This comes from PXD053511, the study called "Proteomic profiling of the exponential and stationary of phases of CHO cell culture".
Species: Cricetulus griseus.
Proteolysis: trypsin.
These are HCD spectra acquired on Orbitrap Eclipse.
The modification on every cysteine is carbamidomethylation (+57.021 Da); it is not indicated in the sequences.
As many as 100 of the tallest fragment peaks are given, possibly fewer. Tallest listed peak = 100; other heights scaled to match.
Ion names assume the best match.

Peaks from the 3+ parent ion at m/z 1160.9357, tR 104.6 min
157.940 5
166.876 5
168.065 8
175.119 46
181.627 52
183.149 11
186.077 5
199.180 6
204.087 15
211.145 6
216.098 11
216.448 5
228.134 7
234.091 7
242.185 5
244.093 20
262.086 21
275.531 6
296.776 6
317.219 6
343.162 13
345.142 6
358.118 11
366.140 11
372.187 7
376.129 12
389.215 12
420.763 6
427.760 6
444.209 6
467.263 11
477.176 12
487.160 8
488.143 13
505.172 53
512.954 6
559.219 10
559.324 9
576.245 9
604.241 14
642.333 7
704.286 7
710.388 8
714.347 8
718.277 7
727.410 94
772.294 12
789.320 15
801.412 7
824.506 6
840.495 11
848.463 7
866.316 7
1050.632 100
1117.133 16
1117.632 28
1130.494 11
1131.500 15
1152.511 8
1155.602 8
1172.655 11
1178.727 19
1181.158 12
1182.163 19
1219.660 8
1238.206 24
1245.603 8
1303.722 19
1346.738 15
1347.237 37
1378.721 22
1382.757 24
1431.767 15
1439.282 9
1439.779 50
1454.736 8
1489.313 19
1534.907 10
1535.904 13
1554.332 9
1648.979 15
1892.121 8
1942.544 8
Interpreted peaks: {"y3": 389.215, "y5": 559.324, "y7": 727.410, "y8": 840.495, "y10": 1050.632, "y11": 1178.727, "y14": 1534.907, "y20²⁺": 1117.133, "y21²⁺": 1181.158, "y24²⁺": 1346.738, "y26²⁺": 1439.282, "b2": 262.086, "b3": 376.129, "b4": 505.172, "b5": 604.241, "b6": 718.277, "b7": 789.320, "y3-NH3": 372.187, "y7-NH3": 710.388, "y21-NH3²⁺": 1172.655, "b3-H2O": 358.118, "b4-H2O": 487.160, "b4-NH3": 488.143, "b7-NH3": 772.294, "a2": 234.091, "a4": 477.176, "a5": 576.245, "int(PL-CO)": 183.149, "int(PL)": 211.145, "int(TN)": 216.098, "int(NL)": 228.134, "int(LK)": 242.185, "int(NE)": 244.093, "int(NEV)": 343.162, "int(TNE)": 345.142, "int(TNEV)": 444.209, "int(PAGIQ)": 467.263, "y20²⁺ isotope": 1117.632, "y24²⁺ isotope": 1347.237, "y14 isotope": 1535.904}
Interpretation: CTNEVNASMLQSQQEIIENLKPLLPAGIQNK
Confidence: high
Also possible: none close
Formula: C148H250N42O50S2
Calculated mass: 3479.7752 Da
Cleavages seen: 15 of 30
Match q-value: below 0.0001
Neutral mass: 3479.785 Da
Order taken from the database: C1-T2, S8-L10, S12-I17, E18-L20, P22-L23, P25-A26, G27-I28, Q29-K31